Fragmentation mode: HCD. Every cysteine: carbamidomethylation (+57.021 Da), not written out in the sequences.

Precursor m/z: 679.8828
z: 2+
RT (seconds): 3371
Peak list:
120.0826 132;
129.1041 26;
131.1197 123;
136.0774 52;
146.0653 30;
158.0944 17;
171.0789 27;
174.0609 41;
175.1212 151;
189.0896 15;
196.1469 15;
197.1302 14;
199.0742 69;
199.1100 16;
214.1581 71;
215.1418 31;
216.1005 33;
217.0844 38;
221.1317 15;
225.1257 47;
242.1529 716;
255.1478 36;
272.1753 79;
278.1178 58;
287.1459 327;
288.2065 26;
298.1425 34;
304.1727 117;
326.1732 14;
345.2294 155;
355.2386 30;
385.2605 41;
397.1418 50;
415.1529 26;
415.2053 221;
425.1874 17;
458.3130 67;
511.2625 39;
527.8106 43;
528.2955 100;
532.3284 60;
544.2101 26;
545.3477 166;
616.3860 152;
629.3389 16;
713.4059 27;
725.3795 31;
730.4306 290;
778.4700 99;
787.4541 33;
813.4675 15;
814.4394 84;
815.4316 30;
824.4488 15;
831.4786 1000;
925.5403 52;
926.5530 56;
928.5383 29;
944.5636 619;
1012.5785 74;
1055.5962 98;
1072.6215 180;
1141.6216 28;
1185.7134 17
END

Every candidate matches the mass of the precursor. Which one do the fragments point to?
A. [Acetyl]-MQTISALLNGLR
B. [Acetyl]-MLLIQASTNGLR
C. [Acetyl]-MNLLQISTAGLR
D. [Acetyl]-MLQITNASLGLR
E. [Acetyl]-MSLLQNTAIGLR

Choice D ([Acetyl]-MLQITNASLGLR). Matched b and y ions stand at 5 for A, 7 for B, 5 for C, 16 for D and 6 for E.

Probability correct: 0.99
Peak identities: y1 = 175.1212, y2 = 288.2065, y3 = 345.2294, y4 = 458.3130, y5 = 545.3477, y6 = 616.3860, y7 = 730.4306, y8 = 831.4786, y9 = 944.5636, y10 = 1072.6215, y11 = 1185.7134, b1 = 174.0609, b2 = 287.1459, b3 = 415.2053, b4 = 528.2955, b5 = 629.3389, y1-NH3 = 158.0944, y7-NH3 = 713.4059, y8-H2O = 813.4675, y9-H2O = 926.5530, y10-NH3 = 1055.5962, y10-H2O 2+ = 527.8106, b4-NH3 = 511.2625, b6-H2O = 725.3795, a1 = 146.0653, int. IT-H2O = 197.1302, int. LQ-CO = 214.1581, int. IT = 215.1418, int. TN = 216.1005, int. LQ = 242.1529, int. LQI = 355.2386